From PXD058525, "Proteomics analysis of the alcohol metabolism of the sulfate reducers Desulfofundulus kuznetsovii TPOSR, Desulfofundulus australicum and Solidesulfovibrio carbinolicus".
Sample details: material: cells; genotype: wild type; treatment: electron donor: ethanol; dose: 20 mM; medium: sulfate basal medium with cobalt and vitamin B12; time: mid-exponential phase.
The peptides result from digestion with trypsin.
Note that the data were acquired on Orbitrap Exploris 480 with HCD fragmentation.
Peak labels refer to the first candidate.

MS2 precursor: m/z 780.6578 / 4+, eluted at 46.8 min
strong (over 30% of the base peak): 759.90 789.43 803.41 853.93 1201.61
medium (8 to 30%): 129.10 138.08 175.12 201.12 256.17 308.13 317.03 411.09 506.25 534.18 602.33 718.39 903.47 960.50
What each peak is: y1+ = 175.12, y10++ = 602.33, y13++ = 759.90, y14++ = 803.41, y15++ = 853.93, y16++ = 903.47, b11+ = 1201.61, a2+ = 201.12
Candidate: DLSTELGKDIELVTSGEETELDKTVIER, probability 0.90
Modified residues: none
Formula: C132H223N33O53
Precursor mass error: +8.1 ppm
Bonds covered: 7 of 27
Source protein: Chemotaxis protein CheA (C3Y92_11455, A0A4V0YQX3)
Protein positions: 394-421
Measured neutral mass: 3118.602 Da